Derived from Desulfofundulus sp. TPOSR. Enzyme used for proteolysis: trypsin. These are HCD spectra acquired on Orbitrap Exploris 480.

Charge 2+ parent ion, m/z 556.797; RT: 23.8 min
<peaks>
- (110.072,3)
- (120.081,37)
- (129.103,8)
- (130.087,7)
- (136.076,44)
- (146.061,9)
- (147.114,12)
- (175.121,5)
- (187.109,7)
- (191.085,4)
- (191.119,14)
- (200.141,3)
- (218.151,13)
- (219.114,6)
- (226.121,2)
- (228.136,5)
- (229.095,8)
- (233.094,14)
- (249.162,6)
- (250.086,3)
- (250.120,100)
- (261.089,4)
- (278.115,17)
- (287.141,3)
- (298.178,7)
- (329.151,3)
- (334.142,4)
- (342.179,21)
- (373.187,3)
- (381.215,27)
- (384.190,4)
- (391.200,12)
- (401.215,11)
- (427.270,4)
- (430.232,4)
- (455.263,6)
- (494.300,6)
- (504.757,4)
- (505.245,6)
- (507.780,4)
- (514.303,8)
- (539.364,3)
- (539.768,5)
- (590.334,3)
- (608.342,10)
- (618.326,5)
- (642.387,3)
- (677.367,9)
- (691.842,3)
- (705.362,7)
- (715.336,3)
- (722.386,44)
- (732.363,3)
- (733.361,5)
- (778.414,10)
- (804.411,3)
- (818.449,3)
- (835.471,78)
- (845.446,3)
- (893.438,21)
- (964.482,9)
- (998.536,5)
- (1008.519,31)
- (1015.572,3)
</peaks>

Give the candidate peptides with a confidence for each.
{"NYLNNIYAK": 0.90}

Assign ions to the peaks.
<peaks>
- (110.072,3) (?)
- (120.081,37) (?)
- (129.103,8) (y1-H2O)
- (130.087,7) (y1-NH3)
- (136.076,44) (immonium Y)
- (146.061,9) (?)
- (147.114,12) (y1)
- (175.121,5) (?)
- (187.109,7) (?)
- (191.085,4) (?)
- (191.119,14) (?)
- (200.141,3) (y2-H2O)
- (218.151,13) (y2)
- (219.114,6) (?)
- (226.121,2) (?)
- (228.136,5) (int(LN))
- (229.095,8) (int(NN))
- (233.094,14) (?)
- (249.162,6) (?)
- (250.086,3) (?)
- (250.120,100) (a2)
- (261.089,4) (b2-NH3)
- (278.115,17) (b2)
- (287.141,3) (?)
- (298.178,7) (?)
- (329.151,3) (?)
- (334.142,4) (?)
- (342.179,21) (int(LNN))
- (373.187,3) (b3-H2O)
- (381.215,27) (y3)
- (384.190,4) (?)
- (391.200,12) (b3)
- (401.215,11) (?)
- (427.270,4) (?)
- (430.232,4) (?)
- (455.263,6) (int(LNNI))
- (494.300,6) (y4)
- (504.757,4) (?)
- (505.245,6) (b4)
- (507.780,4) (?)
- (514.303,8) (?)
- (539.364,3) (?)
- (539.768,5) (?)
- (590.334,3) (?)
- (608.342,10) (y5)
- (618.326,5) (?)
- (642.387,3) (?)
- (677.367,9) (?)
- (691.842,3) (?)
- (705.362,7) (y6-NH3)
- (715.336,3) (?)
- (722.386,44) (y6)
- (732.363,3) (?)
- (733.361,5) (?)
- (778.414,10) (?)
- (804.411,3) (?)
- (818.449,3) (y7-NH3)
- (835.471,78) (y7)
- (845.446,3) (?)
- (893.438,21) (?)
- (964.482,9) (?)
- (998.536,5) (y8)
- (1008.519,31) (?)
- (1015.572,3) (?)
</peaks>

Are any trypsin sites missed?
None were missed.

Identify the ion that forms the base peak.
Ion: a2. m/z: 250.120. Corresponds to the first 2 residues (NY), charge 1+, minus CO.